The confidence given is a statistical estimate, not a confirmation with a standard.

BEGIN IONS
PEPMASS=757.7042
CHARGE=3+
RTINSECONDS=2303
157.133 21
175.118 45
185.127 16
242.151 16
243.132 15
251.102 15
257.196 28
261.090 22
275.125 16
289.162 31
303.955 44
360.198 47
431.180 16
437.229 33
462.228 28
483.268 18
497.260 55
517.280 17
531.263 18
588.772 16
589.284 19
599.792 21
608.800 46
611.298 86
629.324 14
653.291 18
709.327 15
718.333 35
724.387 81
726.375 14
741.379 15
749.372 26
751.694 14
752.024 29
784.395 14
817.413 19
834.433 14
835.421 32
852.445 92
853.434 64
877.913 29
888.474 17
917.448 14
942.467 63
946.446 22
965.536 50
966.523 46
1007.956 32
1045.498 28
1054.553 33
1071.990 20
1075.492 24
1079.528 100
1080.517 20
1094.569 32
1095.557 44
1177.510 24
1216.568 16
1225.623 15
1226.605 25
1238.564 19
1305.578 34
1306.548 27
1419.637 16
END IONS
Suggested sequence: KKMEGDLNEMEIQLNHANR via the M+1 peak
Probability: 0.75
Also possible: another sequence or form 0.25
Neutral mass: 2270.091 Da (M+1 peak)
Annotation: y7 = 852.445, y5 = 611.298, y6 = 724.387, y4 = 497.260, y8 = 965.536, y3 = 360.198, y1 = 175.118, b11 = 1305.578, y7-NH3 = 835.421, y9 = 1094.569, y2 = 289.162, prec-NH3+++ M+1 = 752.024, b2 = 257.196, b9 = 1045.498, b11++ = 653.291, y8++ = 483.268, b4 = 517.280, b10++ = 588.772, y10 = 1225.623, b7-H2O = 784.395, prec-NH3+++ = 751.694

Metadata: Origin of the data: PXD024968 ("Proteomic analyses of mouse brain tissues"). The biological source of the sample is Mus musculus. Protein cleavage by trypsin. Acquired on Q Exactive HF with HCD.